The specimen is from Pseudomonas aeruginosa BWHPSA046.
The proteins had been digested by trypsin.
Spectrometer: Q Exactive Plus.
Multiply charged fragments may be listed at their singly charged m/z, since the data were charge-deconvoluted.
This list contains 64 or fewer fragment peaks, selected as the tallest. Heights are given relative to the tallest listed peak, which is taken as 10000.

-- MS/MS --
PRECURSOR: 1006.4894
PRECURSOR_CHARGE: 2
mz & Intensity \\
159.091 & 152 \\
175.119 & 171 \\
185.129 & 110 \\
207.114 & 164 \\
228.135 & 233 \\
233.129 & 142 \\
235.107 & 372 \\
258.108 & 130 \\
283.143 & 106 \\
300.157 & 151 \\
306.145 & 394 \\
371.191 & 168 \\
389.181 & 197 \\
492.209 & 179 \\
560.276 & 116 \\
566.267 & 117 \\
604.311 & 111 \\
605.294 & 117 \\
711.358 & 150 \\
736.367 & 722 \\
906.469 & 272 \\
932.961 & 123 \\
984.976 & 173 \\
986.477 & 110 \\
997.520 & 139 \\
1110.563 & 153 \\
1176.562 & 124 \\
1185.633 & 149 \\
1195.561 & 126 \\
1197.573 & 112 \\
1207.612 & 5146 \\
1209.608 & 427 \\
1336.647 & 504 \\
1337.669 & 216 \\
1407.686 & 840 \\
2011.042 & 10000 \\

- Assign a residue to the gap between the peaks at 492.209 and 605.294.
  Subtraction gives 113.085, which matches the residue mass of leucine or isoleucine (L/I) (113.084).

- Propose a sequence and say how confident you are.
  AYAADLAEPGFGLPAETYR, 99%

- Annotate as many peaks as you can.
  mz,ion
175.119,y1
185.129,internal LA
207.114,a2
235.107,b2
258.108,internal AAD
300.157,internal ADL
306.145,b3
371.191,internal AADL
492.209,b5
604.311,y11^2+
605.294,b6
736.367,y6
906.469,y8
1110.563,y10
1207.612,y11
1336.647,y12
1337.669,y12 13C
1407.686,y13

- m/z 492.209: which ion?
  The peak at m/z 492.209 is the ion b5, which here means the first 5 residues (AYAAD), charge 1+.

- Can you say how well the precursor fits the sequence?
  The error is -2.2 ppm, given a calculated m/z of 1006.4916.

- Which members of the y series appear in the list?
  y1, y6, y8, y10, y11, y12 and y13.